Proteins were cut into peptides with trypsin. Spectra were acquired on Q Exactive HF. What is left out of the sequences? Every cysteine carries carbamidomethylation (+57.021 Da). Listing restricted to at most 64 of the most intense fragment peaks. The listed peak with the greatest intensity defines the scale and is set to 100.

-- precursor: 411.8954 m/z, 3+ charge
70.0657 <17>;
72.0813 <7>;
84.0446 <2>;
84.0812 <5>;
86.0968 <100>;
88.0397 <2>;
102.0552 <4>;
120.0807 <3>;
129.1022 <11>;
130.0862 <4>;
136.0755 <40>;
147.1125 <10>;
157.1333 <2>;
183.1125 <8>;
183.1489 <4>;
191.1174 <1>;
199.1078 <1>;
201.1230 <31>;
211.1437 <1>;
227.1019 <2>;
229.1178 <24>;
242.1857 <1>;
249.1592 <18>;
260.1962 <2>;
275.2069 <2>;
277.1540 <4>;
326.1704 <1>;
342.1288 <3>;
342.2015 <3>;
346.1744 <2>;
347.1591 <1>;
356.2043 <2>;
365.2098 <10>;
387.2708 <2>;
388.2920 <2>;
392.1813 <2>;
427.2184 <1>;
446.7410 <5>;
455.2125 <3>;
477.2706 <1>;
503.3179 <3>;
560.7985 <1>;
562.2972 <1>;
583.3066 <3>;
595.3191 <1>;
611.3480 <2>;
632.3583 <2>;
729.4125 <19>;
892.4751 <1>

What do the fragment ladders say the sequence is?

Precursor neutral mass is 1232.664 Da (m/z 411.8954, charge state 3+).

Here is the y series, read from the C-terminus and starting from water plus a proton (19.018):
y1 147.1125: +128.0947 = K
y2 275.2069: +128.0944 = K
y3 388.2920: +113.0851 = L/I
y4 503.3179: +115.0259 = D
y5 632.3583: +129.0404 = E
y6 729.4125: +97.0542 = P
y7 892.4751: +163.0626 = Y
From the end of the y ladder to the whole peptide (MH+): 341.20 = a gap that this step does not resolve

b series, read from the N-terminus, beginning at a proton (1.007):
b2 229.1178: +228.1105 = a mass that would fit D + L/I, or E + V, or M + P
b3 342.2015: +113.0837 = L/I

Combined: <gap 228.1105>LYPEDLKK. These steps give only the mass of each gap. Any L could be I.

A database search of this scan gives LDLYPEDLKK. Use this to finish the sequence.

Gap 228.1105 -> LD (228.111)
The peptide's calculated mass is 1232.665 Da.

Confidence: 99%
Annotation: 147.1125: y1 | 275.2069: y2 | 388.2920: y3 | 503.3179: y4 | 632.3583: y5 | 729.4125: y6 | 365.2098: y6(2+) | 892.4751: y7 | 446.7410: y7(2+) | 560.7985: y9(2+) | 229.1178: b2 | 342.2015: b3 | 129.1022: y1-H2O | 130.0862: y1-NH3 | 356.2043: y6-H2O(2+) | 201.1230: a2 | 199.1078: internal-PE-CO | 227.1019: internal-PE | 242.1857: internal-LK | 249.1592: internal-LY-CO | 277.1540: internal-LY | 342.1288: internal-PED | 392.1813: internal-DLY | 455.2125: internal-PEDL | 583.3066: internal-PEDLK | 70.0657: imm. P | 84.0446: imm. E-H2O | 84.0812: imm. K-NH3 | 86.0968: imm. L/I | 88.0397: imm. D | 102.0552: imm. E | 136.0755: imm. Y